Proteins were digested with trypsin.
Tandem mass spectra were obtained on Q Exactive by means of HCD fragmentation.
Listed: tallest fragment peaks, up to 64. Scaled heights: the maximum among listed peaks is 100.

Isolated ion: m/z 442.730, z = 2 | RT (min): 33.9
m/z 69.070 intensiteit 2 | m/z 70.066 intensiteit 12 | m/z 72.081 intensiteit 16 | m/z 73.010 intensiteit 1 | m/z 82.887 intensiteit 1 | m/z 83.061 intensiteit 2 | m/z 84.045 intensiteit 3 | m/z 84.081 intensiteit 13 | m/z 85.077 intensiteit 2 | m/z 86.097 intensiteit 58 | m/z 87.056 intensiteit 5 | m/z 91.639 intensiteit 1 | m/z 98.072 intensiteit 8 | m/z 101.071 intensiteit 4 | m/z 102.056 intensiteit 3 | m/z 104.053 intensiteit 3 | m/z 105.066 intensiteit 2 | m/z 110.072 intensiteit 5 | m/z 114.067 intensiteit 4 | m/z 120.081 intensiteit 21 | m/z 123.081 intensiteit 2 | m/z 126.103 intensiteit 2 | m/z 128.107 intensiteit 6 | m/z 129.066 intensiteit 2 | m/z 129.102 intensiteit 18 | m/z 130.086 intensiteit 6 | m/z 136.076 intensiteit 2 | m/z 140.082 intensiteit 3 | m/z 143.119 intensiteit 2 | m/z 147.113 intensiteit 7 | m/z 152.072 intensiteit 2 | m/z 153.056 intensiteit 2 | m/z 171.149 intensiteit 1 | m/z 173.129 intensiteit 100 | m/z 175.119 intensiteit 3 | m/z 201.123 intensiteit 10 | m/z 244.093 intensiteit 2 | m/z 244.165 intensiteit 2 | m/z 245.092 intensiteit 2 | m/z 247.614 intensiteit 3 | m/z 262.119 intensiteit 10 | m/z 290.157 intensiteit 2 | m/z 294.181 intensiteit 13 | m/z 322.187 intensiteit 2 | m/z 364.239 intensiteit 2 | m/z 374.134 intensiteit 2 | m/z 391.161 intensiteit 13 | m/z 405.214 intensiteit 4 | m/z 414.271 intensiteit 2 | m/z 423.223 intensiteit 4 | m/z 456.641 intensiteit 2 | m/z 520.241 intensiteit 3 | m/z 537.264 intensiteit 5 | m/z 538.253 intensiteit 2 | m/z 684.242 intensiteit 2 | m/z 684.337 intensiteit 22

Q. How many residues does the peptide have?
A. Its length is 7 residues.

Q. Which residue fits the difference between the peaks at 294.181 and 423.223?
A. The gap is 129.042, which matches glutamate (E), residue mass 129.043.

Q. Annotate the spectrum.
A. Imm-E-18 84.045; Imm-K-17 84.081; Imm-L/I 86.097; Imm-N 87.056; Imm-E 102.056; Imm-F 120.081; y1-18 129.102; y1-17 130.086; y1 147.113; a2 173.129; b2 201.123; NE internal 244.093; FN internal 262.119; y2 294.181; FNE internal 391.161; y3-18 405.214; y3 423.223; y4-17 520.241; y4 537.264; y5 684.337

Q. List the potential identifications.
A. SIFNEFK, almost certain

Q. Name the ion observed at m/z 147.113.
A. m/z 147.113: y1, the last residue (K), charge 1+.

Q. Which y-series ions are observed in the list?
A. y1, y2, y3, y4 and y5.

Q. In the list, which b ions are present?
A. b2.